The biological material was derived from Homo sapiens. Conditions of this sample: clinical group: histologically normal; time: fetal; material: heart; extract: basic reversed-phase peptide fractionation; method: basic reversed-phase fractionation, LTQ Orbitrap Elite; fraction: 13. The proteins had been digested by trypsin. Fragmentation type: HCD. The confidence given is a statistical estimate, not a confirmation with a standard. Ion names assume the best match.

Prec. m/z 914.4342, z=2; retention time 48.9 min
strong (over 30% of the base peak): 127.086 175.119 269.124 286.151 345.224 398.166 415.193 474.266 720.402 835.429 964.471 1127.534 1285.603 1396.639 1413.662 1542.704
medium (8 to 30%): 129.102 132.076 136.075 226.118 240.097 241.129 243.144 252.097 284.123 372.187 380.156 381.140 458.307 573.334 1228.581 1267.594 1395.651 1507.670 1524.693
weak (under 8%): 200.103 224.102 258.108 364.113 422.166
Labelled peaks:
175.119 y(1) +R
345.224 y(3) +GL
474.266 y(4) +E
573.334 y(5) +V
720.402 y(6) +F
835.429 y(7) +D
964.471 y(8) +E
1127.534 y(9) +Y
1228.581 y(10) +T
1285.603 y(11) +G
1413.662 y(12) +Q
1542.704 y(13) +E
286.151 b(2) +[Carbamyl]-NK
415.193 b(3) +E
1267.594 y(11)-H2O
1395.651 y(12)-H2O
1396.639 y(12)-NH3
1524.693 y(13)-H2O
269.124 b(2)-NH3
398.166 b(3)-NH3
240.097 internal-EQ-H2O
258.108 internal-EQ
136.075 Imm-Y
ID: [Carbamyl]-NKEQGTYEDFVEGLR [good]
PTMs: carbamylation on the N-terminus
Monoisotopic mass: 1826.8435 Da
Organism: Homo sapiens
Precursor neutral mass: 1826.854 Da
Residues the ladder does not order: N1-K2, G13-L14